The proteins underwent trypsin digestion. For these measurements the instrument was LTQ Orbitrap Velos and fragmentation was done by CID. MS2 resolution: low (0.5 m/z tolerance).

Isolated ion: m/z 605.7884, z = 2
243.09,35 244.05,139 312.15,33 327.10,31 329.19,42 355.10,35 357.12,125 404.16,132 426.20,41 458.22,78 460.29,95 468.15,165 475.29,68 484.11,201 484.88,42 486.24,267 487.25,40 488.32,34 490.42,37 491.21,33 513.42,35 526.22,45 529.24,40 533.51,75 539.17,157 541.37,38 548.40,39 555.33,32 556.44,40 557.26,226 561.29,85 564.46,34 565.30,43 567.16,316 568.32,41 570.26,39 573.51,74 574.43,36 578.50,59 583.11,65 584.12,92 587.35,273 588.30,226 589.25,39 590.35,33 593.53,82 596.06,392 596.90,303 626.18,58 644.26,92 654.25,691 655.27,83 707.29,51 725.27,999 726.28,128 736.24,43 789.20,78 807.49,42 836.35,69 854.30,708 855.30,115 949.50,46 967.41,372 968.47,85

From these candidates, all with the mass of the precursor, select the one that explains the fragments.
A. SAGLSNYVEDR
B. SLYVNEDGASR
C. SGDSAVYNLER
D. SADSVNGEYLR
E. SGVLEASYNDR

Chosen: E (SGVLEASYNDR). b and y ions matched to peaks: 1 for A, 1 for B, 1 for C, 3 for D and 14 for E.

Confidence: confident
Peak labels:
y3+	404.16
y4+	567.16
y5+	654.25
y6+	725.27
y7+	854.30
y8+	967.41
y8++	484.11
b3+	244.05
b4+	357.12
b5+	486.24
b6+	557.26
b7+	644.26
y6-H2O+	707.29
y7-H2O+	836.35
b5-H2O+	468.15
b6-H2O+	539.17
b7-H2O+	626.18
a4+	329.19
a5+	458.22
a6+	529.24
b5+ isotope	487.25
y4+ isotope	568.32
y5+ isotope	655.27
y6+ isotope	726.28
y7+ isotope	855.30
y8+ isotope	968.47